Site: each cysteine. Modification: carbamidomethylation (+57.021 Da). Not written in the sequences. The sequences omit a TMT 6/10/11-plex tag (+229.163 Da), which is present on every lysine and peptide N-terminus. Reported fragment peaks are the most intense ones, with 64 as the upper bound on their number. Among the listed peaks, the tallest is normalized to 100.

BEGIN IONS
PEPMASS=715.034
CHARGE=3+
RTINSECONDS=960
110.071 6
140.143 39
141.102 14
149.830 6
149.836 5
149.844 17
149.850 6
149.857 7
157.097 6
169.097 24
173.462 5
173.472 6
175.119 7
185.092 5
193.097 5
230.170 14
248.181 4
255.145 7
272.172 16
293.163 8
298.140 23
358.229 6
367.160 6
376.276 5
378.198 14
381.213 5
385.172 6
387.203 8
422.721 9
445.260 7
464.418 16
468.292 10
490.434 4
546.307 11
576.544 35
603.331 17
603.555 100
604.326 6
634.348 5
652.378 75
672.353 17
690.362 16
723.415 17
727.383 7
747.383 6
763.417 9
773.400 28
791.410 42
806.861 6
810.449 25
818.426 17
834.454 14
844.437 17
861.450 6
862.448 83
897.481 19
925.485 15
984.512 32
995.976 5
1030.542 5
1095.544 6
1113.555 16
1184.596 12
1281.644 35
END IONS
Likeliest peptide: GASTGSTAPAESSSAPSPVPR - 0.99
Bond coverage: 17 of 20
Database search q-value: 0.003
Assignments: 141.10 internal AP-CO, 157.10 internal PS-CO, 169.10 internal AP, 175.12 y1, 185.09 internal PS, 230.17 intact tag, 255.15 y2-NH3, 272.17 y2, 298.14 internal PAE, 358.23 b2, 381.21 internal PSPV, 385.17 internal PAES, 445.26 b3, 468.29 y4, 546.31 b4, 603.33 b5, 652.38 y6, 672.35 b6-H2O, 690.36 b6, 723.42 y7, 763.42 a7, 773.40 b7-H2O, 791.41 b7, 810.45 y8, 834.45 a8, 844.44 b8-H2O, 862.45 b8, 897.48 y9, 984.51 y10, 1030.54 b10, 1095.54 y11-H2O, 1113.56 y11, 1184.60 y12, 1281.64 y13

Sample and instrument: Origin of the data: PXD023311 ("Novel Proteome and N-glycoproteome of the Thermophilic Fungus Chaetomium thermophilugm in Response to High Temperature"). organism=Thermochaetoides thermophila. The sample: strain: CGMCC 3.17990; material: mycelium; medium: CCM medium; time: 3 days growth; temperature: 30, 50 and 55 °C mixed in one TMT set; fraction: 1. Digestion enzyme: trypsin. The peptide ions were fragmented by HCD; the mass spectrometer was Q Exactive Plus.